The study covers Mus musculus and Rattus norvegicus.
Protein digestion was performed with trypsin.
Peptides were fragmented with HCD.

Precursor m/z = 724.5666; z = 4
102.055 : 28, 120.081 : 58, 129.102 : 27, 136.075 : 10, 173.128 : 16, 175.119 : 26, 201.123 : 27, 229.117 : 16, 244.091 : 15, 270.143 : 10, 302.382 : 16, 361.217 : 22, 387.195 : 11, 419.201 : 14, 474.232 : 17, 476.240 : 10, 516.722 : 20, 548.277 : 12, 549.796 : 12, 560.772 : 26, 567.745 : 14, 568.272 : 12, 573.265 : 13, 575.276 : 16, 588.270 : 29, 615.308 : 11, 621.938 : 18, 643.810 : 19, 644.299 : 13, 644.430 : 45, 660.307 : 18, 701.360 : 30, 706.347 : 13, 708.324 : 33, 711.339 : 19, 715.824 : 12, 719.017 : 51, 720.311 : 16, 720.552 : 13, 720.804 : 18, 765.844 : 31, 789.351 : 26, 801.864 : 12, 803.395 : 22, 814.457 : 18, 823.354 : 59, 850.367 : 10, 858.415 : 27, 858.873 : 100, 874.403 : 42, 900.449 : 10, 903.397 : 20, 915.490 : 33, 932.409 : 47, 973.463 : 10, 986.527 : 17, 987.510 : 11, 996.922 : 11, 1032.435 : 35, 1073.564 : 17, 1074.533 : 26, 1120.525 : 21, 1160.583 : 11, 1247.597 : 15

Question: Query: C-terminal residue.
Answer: R (arginine).

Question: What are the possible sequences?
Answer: FRDPGSENEFADDEHSTVEESEGRR
Confidence in the match: 0.99

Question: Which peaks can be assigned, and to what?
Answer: y1 (175.12) | y10^2 (575.28) | y11^2 (643.81) | y12^2 (708.32) | y13^2 (765.84) | y14^2 (823.35) | y15^2 (858.87) | y16^2 (932.41) | y16^3 (621.94) | y17^2 (996.92) | b3 (419.20) | b5 (573.27) | b6 (660.31) | b7 (789.35) | b8 (903.40) | b9 (1032.44) | b9^2 (516.72) | y15-NH3^2 (850.37) | precursor-NH3^4 (720.31) | VE internal (229.12) | EN internal (244.09) | imm E (102.06) | imm F (120.08) | precursor-NH3^4 M+1 (720.55) | precursor-NH3^4 M+2 (720.80)
Probably co-isolated: LSSSSATLLNSPDR, charge 2, m/z 724.37; its peaks: b2 (201.12) | y3 (387.20) | y4 (474.23) | y5 (588.27) | y6 (701.36) | y8 (915.49) | y9 (986.53) | y10 (1073.56) | y11 (1160.58)